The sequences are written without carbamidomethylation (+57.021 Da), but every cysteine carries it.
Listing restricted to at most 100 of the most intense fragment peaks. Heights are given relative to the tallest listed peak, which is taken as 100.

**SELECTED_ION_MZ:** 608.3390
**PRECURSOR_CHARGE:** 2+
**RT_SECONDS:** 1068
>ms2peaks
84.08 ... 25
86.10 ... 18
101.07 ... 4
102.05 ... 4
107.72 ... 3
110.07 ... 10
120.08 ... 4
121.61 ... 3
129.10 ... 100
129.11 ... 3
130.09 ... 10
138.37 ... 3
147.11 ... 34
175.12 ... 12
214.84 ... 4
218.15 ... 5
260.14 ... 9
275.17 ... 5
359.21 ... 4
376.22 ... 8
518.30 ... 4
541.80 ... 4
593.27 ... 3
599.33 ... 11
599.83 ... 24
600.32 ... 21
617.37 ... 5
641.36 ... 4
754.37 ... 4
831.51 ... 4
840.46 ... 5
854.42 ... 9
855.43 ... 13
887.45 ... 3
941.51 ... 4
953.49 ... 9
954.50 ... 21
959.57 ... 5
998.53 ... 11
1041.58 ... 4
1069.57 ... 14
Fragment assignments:
- Imm-K-NH3, 84.08
- Imm-L/I, 86.10
- Imm-Q, 101.07
- Imm-E, 102.05
- y_1-H2O, 129.10
- Imm-R, 129.11
- y_1-NH3, 130.09
- y_1, 147.11
- y_2, 218.15
- y_3, 275.17
- y_4, 376.22
- precursor-H2O²⁺, 599.33
- precursor-NH3²⁺, 599.83
- b_5, 641.36
- b_7, 840.46
- b_8, 941.51
- b_9, 998.53
- b_10, 1069.57
Sequence: IRELEAQTGAK (confidence 99%)
PTMs: none
Chemical formula: C51H90N16O18
Theoretical neutral mass: 1214.6619 Da
Error: +1.3 ppm
Explained intensity: 64%
Bonds covered: 5 of 10
Organism: Nasonia vitripennis

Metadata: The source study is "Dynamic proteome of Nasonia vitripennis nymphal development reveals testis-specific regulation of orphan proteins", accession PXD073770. In terms of species, the sample is from Nasonia vitripennis. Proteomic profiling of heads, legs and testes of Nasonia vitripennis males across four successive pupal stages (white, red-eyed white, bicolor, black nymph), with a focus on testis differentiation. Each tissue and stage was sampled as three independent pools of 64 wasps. The peptides come from proteins digested with trypsin. Measured on Q Exactive HF.